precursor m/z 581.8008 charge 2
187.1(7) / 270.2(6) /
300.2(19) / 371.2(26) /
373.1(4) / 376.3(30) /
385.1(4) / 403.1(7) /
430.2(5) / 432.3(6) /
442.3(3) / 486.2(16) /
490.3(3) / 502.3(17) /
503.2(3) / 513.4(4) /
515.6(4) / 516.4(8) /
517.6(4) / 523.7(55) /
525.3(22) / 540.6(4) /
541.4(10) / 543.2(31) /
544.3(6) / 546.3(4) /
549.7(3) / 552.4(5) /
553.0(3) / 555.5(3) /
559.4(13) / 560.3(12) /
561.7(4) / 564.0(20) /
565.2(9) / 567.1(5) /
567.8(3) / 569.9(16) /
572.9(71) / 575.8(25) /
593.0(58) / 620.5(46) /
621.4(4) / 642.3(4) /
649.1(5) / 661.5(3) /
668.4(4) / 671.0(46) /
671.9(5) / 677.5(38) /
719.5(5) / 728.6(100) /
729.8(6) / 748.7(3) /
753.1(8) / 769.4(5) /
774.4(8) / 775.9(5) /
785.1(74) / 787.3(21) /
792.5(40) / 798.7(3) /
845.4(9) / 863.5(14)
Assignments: 376.3 (y1 +K[TMT6plex]) | 620.5 (y3 +PF) | 677.5 (y4 +G) | 792.5 (y5 +D) | 863.5 (y6 +A) | 300.2 (b3 +[Acetyl]-AGE) | 371.2 (b4 +A) | 486.2 (b5 +D) | 543.2 (b6 +G) | 787.3 (b8 +PF) | 774.4 (y5-H2O) | 845.4 (y6-H2O) | 769.4 (b8-H2O) | 525.3 (y8++ or b6-H2O) | 572.9 (parent-H2O++) | 544.3 (b6 M+1) | 621.4 (y3 M+1)
Top hit: [Acetyl]-AGEADGPFK[TMT6plex] (99%)
PTMs: acetylation on the N-terminus and a TMT 6/10/11-plex tag on K9 | Error: +0.1 ppm | Share of listed intensity explained: 40% | Protein: Mannose-P-dolichol utilization defect 1 protein (Mpdu1, Q8R0J2) | Position in protein: 2-10 | Taxon: Mus musculus | Order taken from the database: A1-E3, P7-F8

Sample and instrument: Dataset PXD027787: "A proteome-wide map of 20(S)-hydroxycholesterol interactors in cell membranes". Organism(s): Mus musculus. Sample conditions: strain: NIH3T3; material: cell lysate; extract: biotinylated 20(S)-hydroxycholesterol probe pulldown; method: TMT6plex labelling, real-time search. Digestion: trypsin. Fragmentation was done with CID. Fragment masses are of low resolution, good to about 0.5 m/z.